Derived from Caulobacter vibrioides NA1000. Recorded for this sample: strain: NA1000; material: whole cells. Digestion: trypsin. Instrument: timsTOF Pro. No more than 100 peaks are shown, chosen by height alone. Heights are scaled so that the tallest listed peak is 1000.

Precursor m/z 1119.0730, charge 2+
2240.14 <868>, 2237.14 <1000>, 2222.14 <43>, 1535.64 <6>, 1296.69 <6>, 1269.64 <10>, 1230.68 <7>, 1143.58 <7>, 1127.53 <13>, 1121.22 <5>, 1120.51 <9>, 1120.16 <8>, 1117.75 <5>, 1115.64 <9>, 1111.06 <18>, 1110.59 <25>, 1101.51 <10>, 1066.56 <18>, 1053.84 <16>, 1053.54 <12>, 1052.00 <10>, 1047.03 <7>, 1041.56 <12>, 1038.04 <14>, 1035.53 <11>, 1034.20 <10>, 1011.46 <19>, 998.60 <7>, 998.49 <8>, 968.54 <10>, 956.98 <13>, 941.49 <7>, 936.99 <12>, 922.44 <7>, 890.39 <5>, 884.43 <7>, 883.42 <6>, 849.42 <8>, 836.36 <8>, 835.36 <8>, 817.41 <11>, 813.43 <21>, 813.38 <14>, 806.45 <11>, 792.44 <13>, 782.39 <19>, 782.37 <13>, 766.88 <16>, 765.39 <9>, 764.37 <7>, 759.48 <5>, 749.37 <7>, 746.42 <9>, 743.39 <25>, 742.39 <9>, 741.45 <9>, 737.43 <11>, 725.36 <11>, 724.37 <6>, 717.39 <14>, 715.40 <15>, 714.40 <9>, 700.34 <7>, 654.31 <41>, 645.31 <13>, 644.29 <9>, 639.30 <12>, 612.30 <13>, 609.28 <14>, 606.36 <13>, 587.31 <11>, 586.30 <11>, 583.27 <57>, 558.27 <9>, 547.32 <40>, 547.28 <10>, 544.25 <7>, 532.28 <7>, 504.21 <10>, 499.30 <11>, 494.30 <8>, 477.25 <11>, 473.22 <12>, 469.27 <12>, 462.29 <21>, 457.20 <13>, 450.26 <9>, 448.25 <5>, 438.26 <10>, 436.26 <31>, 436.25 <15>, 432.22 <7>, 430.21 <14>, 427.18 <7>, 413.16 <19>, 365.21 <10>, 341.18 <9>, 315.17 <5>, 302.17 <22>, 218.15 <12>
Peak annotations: {"218.15": "y2", "365.21": "y3", "436.26": "y4", "606.36": "y6", "968.54": "y9", "1110.59": "y11", "586.30": "b6", "742.39": "b8", "813.43": "b9", "941.49": "b10", "1127.53": "b12", "1269.64": "b14", "547.28": "y11-NH3 2+", "817.41": "y17-H2O 2+", "1053.54": "y22-H2O 2+", "725.36": "b8-NH3", "714.40": "a8", "2237.14": "parent"}
Top hit: LGVGMQGVAQGEAAYQAAVAFAK (confidence 0.90)
Mods: none
Calculated monoisotopic mass: 2236.1310 Da
Precursor error: +0.2 ppm
Bonds covered: 10 of 22
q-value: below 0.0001
Protein match: 3-methylmercaptopropionyl-CoA dehydrogenase (CCNA_00078, A0A0H3C3Q3)
Residues the ladder does not order: L1-Q6, G7-V8, G11-E12, Y15-A17, A18-V19, A22-K23